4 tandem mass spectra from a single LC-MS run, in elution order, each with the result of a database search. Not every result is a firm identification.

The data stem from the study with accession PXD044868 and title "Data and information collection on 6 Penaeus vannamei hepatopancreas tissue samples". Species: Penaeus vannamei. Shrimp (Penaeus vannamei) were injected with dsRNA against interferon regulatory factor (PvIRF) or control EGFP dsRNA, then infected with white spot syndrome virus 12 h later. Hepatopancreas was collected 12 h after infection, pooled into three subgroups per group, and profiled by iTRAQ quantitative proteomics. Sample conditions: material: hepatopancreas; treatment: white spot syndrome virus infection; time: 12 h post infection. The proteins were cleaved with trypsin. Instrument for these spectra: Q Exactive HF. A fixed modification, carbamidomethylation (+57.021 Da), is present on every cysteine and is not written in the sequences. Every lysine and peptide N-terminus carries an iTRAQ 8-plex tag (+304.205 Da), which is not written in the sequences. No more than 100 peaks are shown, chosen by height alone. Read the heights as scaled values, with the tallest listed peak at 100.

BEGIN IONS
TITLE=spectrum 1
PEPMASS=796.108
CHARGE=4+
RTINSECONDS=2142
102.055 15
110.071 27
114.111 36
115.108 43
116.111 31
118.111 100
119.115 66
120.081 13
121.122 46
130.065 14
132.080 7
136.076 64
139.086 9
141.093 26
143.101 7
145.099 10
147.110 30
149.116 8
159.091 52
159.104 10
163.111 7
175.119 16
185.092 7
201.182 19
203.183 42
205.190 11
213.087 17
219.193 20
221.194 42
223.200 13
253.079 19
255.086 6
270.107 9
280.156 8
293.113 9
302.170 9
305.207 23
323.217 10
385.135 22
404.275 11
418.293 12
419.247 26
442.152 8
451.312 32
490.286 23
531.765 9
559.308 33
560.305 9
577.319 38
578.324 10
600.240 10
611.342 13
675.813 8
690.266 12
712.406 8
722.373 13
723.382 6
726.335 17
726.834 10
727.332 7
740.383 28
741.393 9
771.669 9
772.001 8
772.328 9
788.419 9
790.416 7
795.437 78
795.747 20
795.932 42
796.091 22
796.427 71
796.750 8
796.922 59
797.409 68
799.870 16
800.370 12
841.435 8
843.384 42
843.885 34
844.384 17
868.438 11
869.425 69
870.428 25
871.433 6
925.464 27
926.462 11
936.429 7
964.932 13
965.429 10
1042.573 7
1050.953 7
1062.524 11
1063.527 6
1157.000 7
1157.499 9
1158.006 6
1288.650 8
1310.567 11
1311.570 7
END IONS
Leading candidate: NASYEPDGDGWSFTCQHGAGECK
Certainty: confident, 98%
Could also be: none
Modified residues: only the fixed ones
Formula: C121[13C]14H197N37[15N]2O46S2
Matched intensity: 59%
Organism: Penaeus vannamei
Observed mass: 3180.403 Da
Fragment annotation: reporter 118.111 | b5 869.425 | reporter 119.115 | imm. Y 136.076 | imm. W 159.091 | reporter 121.122 | reporter 115.108 | y12(2+) 843.384 | b3 577.319 | reporter 114.111 | y12(2+)+i 843.885 | b3-H2O 559.308 | y1 451.312 | reporter 116.111 | b4 740.383 | y6 925.464 | imm. H 110.071 | b1 419.247 | b5+i 870.428 | b2 490.286 | internal-PDGD 385.135 | internal-PD 213.087 | y10(2+) 726.335 | y12(2+)+2i 844.384 | y11(2+) 799.870 | imm. E 102.055 | y2 611.342 | b4-H2O 722.373 | y14(2+) 964.932 | y11(2+)+i 800.370 | y6+i 926.462 | b10 1310.567 | y5 868.438 | y7 1062.524 | y10(2+)+i 726.834 | y14(2+)+i 965.429 | b3+i 578.324 | y18(3+) 771.669 | y18(2+)+i 1157.499 | y7(2+) 531.765 | b4+i 741.393 | internal-YE 293.113 | internal-PDG 270.107 | internal-PDGDG 442.152 | y18(3+)+i 772.001 | a5 841.435 | y9(2+) 675.813 | y16(2+) 1050.953 | y18(2+) 1157.000 | internal-PD-CO 185.092 | y13(2+) 936.429 | y10(2+)+2i 727.332 | b10+i 1311.570 | b5+2i 871.433 | y7+i 1063.527 | b4-H2O+i 723.382 | y18(2+)+2i 1158.006

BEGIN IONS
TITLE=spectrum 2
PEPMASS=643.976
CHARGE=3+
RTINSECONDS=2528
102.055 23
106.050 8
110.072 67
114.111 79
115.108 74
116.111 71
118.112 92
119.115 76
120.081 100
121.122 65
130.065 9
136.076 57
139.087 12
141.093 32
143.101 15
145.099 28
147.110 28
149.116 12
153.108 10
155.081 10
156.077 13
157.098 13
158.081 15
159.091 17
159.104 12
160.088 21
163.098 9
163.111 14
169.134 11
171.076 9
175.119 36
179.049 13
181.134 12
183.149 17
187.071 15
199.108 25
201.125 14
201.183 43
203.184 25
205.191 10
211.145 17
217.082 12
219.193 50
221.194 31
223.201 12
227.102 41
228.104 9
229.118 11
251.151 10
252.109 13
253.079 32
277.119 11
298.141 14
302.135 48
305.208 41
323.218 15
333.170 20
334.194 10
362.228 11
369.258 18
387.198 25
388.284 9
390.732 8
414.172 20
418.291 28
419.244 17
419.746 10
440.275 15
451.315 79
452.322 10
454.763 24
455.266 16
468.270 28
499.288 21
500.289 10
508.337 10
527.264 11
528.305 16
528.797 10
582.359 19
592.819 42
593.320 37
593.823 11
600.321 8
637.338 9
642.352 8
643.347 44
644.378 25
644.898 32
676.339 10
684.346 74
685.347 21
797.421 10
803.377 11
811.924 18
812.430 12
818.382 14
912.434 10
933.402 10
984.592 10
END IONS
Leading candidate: YTDLGDGTFELHNSG
Certainty: likely, 75%
Could also be: none of these - unlikely, 25%
Observed mass: 1928.906 Da
Fragment annotation: reporter 118.112 | reporter 114.111 | reporter 119.115 | reporter 115.108 | b3 684.346 | reporter 116.111 | imm. H 110.072 | reporter 121.122 | imm. Y 136.076 | b1 468.270 | imm. E 102.055 | b3+i 685.347 | y4 414.172 | a1 440.275 | y3 277.119 | y7 803.377 | y5 527.264 | b4 797.421

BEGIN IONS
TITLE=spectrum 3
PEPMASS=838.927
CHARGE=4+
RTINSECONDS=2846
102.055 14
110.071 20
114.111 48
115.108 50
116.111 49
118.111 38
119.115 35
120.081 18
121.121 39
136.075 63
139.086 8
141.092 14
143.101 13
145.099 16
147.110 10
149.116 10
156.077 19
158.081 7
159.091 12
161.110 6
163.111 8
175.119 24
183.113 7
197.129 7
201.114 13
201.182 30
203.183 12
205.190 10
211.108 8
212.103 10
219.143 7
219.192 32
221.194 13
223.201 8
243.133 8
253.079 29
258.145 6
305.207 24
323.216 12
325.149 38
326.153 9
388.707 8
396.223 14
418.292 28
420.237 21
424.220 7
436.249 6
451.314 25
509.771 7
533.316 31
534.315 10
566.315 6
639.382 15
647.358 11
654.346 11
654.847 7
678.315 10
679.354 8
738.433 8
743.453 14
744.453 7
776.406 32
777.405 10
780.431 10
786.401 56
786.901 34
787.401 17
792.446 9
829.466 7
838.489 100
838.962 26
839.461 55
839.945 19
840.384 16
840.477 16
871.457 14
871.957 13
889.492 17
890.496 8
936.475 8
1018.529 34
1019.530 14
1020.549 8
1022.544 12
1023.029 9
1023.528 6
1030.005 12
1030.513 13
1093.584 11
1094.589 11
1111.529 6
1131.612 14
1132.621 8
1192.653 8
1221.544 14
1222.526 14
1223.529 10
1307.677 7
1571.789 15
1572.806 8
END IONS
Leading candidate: N(+0.98)NIEIEIYGMEGIPEEDVKEHER
Certainty: probable, 95%
Could also be: none
Modified residues: deamidation on N1
Formula: C131[13C]14H230N36[15N]2O50S
Matched intensity: 42%
Organism: Penaeus vannamei
Observed mass: 3351.679 Da
Fragment annotation: imm. Y 136.075 | y10(2+) 786.401 | reporter 115.108 | reporter 116.111 | reporter 114.111 | reporter 121.121 | reporter 118.111 | reporter 119.115 | y10(2+)+i 786.901 | b6 1018.529 | b4 776.406 | y1 175.119 | b1 420.237 | imm. H 110.071 | y10(2+)+2i 787.401 | b5 889.492 | y10 1571.789 | y12(2+) 871.457 | b6+i 1019.530 | b7 1131.612 | imm. E 102.055 | y12(2+)+i 871.957 | y15(2+)+i 1030.513 | y15(2+) 1030.005 | b3 647.358 | b4+i 777.405 | b5+i 890.496 | b7+i 1132.621 | y10+i 1572.806 | y16(2+) 1111.529

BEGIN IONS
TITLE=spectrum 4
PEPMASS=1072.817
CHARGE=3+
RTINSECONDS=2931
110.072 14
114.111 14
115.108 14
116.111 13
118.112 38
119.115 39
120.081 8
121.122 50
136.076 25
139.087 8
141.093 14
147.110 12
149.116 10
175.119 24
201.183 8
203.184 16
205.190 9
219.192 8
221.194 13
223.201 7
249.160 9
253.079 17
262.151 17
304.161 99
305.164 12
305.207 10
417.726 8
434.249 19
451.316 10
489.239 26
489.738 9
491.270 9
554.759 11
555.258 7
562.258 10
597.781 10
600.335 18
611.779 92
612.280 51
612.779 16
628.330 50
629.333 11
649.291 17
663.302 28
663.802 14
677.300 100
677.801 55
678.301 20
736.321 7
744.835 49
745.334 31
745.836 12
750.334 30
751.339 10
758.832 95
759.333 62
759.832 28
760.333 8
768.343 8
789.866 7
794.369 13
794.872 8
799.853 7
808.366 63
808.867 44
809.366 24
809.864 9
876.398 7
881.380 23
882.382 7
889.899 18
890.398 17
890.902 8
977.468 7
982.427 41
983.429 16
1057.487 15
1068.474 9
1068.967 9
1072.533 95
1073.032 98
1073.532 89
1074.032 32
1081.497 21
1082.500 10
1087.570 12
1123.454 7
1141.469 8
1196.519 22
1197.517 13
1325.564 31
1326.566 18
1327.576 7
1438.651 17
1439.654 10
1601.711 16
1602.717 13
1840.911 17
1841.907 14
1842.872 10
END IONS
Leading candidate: none found
Observed mass: 3215.429 Da